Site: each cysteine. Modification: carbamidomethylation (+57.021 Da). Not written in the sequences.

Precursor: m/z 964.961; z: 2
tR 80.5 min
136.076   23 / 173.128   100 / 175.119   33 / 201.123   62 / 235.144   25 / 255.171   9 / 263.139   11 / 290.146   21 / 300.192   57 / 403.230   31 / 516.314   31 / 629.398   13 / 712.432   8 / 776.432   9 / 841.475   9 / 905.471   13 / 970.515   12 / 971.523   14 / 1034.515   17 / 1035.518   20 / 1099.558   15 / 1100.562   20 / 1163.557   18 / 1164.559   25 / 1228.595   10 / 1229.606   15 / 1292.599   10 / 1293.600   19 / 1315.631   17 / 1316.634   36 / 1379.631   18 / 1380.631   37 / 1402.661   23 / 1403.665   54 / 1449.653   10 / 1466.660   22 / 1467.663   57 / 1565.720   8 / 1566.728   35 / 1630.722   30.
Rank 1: SIVYSSEEEEM[Oxidation]ILLDR
Est. probability: 99%
PTMs: oxidation on M11
Share of listed intensity explained: 69%
Backbone bonds with an ion: 14 of 15
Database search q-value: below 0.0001
From protein: Inactive ATP-dependent zinc metalloprotease FTSHI 5 (KIW84_063900, A0A9D4WB26)
Position in protein: 382-397
Measured neutral mass: 1927.907 Da
Stretches of unproven order: S1-I2
Labelled peaks:
mz,ion
136.076,imm Y
173.128,a2
175.119,y1
201.123,b2
235.144,internal VY-CO
263.139,internal VY
290.146,y2
300.192,b3
403.230,y3
516.314,y4
629.398,y5
712.432,y6-CH4SO
776.432,y6
841.475,y7-CH4SO
905.471,y7
970.515,y8-CH4SO
971.523,y8-CH4SO M+1
1034.515,y8
1035.518,y8 M+1
1099.558,y9-CH4SO
1100.562,y9-CH4SO M+1
1163.557,y9
1164.559,y9 M+1
1292.599,y10
1315.631,y11-CH4SO
1379.631,y11
1402.661,y12-CH4SO
1449.653,y12-NH3
1466.660,y12

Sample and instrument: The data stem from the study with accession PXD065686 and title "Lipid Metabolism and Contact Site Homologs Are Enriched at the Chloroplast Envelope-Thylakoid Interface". The sample was sourced from Lathyrus oleraceus. Sample conditions: material: chloroplast membrane fraction; extract: sucrose gradient membrane fraction, in-gel tryptic digest. The digesting enzyme was trypsin. Acquired on Orbitrap Eclipse.